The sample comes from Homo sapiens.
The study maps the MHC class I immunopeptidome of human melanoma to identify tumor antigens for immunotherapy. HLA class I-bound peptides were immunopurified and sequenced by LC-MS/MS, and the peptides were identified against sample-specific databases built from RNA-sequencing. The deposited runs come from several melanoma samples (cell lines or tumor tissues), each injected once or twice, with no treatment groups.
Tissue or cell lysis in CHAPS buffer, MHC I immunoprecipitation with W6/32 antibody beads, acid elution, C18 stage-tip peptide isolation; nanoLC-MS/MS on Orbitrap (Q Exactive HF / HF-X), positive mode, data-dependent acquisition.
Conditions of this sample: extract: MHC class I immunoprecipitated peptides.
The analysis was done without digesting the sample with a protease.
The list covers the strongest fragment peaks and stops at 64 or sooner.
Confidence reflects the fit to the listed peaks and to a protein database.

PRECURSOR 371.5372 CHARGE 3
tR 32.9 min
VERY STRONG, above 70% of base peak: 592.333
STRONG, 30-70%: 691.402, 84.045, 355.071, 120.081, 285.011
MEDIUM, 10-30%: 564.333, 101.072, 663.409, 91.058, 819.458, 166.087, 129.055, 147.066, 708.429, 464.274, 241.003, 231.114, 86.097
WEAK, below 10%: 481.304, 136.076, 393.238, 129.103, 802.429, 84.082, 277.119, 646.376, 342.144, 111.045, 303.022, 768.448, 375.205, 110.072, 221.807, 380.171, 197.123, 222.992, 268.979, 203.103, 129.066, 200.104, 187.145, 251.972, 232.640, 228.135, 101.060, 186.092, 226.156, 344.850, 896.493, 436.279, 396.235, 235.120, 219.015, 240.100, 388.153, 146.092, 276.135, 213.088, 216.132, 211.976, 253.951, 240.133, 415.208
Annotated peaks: 84.05: imm. Q-NH3; 101.07: imm. Q; 110.07: imm. H; 120.08: imm. F; 166.09: y1; 197.12: b3++; 232.64: b4++; 276.14: y2-H2O; 277.12: y2-NH3; 393.24: b3; 436.28: a4; 464.27: b4; 592.33: b5; 663.41: a6; 691.40: b6; 802.43: b7-NH3; 819.46: b7
Putative IDs:
  RVHAQVQQF [99%]
Modifications: none | Error: +1.0 ppm | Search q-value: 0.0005 | Neutral mass: 1111.590 Da